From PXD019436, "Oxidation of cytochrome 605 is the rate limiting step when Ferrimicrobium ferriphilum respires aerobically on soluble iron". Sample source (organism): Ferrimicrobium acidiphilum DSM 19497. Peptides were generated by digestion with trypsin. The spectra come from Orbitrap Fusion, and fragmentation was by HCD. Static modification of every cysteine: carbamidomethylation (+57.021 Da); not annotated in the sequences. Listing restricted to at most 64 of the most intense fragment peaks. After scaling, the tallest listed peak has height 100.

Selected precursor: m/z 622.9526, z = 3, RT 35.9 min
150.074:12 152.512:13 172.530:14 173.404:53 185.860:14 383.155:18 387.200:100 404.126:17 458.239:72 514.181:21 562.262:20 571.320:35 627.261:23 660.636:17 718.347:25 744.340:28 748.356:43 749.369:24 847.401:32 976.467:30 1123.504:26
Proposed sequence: ESGEELVFEEM[Oxidation]LAPDR
Certainty: 90%
Calculated monoisotopic mass: 1865.8353 Da
Mass error: +0.4 ppm
Matched intensity: 60%
Protein match: RNA-binding protein KhpB (khpB, A0A0D8FT43)
Location: 231-246
Peak annotations: 387.200: y3 | 458.239: y4 | 514.181: b5-H2O | 562.262: y9 2+ | 571.320: y5 | 627.261: b6-H2O | 718.347: y6 | 744.340: b7 | 847.401: y7 | 1123.504: y9